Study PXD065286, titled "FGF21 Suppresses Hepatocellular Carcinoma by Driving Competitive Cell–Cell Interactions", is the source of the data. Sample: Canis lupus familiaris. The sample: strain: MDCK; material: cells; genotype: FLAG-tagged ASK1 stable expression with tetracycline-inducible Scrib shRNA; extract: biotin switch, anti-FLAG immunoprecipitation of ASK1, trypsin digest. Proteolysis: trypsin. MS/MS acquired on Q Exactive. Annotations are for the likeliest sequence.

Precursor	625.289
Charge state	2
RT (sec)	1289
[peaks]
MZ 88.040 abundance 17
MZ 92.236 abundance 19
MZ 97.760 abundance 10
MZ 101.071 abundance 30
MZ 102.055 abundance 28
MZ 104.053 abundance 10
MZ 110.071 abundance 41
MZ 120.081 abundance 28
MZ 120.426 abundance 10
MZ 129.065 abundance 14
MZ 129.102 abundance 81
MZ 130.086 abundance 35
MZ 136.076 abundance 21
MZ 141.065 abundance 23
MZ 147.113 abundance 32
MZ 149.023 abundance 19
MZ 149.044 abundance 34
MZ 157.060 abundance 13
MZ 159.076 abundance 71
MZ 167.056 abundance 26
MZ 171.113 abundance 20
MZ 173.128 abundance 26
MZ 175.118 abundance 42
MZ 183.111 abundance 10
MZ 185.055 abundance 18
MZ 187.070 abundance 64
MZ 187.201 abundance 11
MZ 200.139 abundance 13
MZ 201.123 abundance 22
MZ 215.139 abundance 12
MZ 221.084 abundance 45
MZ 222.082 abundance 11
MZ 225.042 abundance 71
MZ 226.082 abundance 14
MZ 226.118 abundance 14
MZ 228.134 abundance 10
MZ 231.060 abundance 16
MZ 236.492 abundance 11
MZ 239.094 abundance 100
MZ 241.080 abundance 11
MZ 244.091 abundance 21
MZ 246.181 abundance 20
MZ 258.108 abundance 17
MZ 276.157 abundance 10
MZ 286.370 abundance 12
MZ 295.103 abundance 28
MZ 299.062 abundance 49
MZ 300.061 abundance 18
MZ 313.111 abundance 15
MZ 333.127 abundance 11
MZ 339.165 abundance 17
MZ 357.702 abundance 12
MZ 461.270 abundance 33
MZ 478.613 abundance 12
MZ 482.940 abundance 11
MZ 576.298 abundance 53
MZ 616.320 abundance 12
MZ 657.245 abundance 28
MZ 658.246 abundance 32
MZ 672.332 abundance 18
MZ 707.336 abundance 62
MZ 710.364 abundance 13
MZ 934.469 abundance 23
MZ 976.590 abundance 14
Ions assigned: y1 at 147.113, y2 at 246.181, y4 at 461.270, y5 at 576.298, y6 at 707.336, y8 at 934.469, b2 at 187.070, y1-H2O at 129.102, y1-NH3 at 130.086, b6-NH3 at 657.245, a2 at 159.076, D immonium at 88.040, Q immonium at 101.071, E immonium at 102.055, M immonium at 104.053
Best hit: GEENLMDSQVK
Confidence: confident, 99%
Other contenders: none close
PTMs: none
Formula: C50H84N14O21S
Matched intensity: 36%
Bond coverage: 7 of 10
Precursor neutral mass: 1248.563 Da